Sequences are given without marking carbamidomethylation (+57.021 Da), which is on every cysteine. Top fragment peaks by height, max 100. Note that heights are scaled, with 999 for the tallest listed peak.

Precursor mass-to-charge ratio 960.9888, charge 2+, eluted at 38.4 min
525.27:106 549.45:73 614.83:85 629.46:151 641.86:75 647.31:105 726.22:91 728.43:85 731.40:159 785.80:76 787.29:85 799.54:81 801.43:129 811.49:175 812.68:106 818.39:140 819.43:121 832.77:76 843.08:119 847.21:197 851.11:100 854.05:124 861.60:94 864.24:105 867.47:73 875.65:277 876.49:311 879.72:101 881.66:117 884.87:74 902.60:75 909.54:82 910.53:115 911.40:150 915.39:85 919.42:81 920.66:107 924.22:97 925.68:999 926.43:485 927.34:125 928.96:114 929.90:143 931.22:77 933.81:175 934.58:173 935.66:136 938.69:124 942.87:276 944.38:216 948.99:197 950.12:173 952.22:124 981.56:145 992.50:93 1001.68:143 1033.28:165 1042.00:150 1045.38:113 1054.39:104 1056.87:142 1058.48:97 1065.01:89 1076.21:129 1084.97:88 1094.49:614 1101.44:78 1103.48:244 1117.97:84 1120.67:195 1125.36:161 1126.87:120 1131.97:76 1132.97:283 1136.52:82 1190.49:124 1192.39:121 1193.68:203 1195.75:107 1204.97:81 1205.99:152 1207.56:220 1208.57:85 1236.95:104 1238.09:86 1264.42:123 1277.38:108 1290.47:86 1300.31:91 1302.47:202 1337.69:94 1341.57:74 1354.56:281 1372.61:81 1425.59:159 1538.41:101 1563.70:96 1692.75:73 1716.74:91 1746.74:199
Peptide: GIPDIAFIEFSQDDVVR [near certain]
Intensity explained: 15% | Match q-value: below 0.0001 | Order taken from the database: G1-I5, E9-F10, Q12-V16
Annotated peaks: 731.40: y6; 818.39: y7; 1094.49: y9; 1207.56: y10; 1354.56: y11; 1425.59: y12; 1103.48: b10; 1190.49: b11; 1746.74: b16; 1208.57: y10 M+1

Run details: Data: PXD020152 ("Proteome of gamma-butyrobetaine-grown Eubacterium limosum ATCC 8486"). Origin (species): Eubacterium limosum. Sample details: strain: ATCC 8486; genome: CP019962.1; material: cells; treatment: gamma-butyrobetaine as growth substrate; dose: 50 mM; medium: defined anaerobic low salt medium. Enzyme: trypsin. MS/MS acquired on Orbitrap Fusion. The fragment scans are low resolution (about ±0.5 m/z).